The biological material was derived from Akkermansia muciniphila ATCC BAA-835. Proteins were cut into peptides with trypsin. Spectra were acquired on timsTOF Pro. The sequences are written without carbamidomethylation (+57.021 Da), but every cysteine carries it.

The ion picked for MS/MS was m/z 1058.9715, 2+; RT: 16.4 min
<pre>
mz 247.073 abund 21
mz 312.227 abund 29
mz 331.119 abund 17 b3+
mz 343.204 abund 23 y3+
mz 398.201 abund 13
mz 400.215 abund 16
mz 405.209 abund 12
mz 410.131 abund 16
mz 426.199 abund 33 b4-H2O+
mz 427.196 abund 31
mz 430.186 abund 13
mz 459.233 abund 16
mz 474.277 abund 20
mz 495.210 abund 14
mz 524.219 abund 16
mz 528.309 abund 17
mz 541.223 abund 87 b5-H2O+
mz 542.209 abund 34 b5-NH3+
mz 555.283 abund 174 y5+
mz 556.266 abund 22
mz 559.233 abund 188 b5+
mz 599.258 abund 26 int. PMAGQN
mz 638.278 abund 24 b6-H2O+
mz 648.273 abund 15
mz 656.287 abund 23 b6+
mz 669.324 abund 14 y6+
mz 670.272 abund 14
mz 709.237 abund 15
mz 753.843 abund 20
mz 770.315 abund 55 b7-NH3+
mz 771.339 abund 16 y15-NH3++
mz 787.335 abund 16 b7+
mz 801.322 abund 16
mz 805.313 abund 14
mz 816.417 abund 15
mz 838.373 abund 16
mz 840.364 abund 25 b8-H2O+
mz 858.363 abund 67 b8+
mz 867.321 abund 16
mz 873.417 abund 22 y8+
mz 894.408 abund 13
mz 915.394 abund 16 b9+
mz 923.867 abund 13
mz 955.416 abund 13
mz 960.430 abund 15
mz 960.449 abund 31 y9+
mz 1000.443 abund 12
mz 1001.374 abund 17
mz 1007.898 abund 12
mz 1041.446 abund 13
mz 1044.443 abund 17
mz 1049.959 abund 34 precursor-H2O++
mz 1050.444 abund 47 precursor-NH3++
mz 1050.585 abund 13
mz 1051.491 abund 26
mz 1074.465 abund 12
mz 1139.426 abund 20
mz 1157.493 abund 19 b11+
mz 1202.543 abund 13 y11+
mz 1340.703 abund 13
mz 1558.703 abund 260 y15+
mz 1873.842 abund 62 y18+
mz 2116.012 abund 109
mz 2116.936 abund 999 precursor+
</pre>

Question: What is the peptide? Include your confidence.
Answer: ENSLDPMAGQNSGFNPDPAR
Match confidence: 99%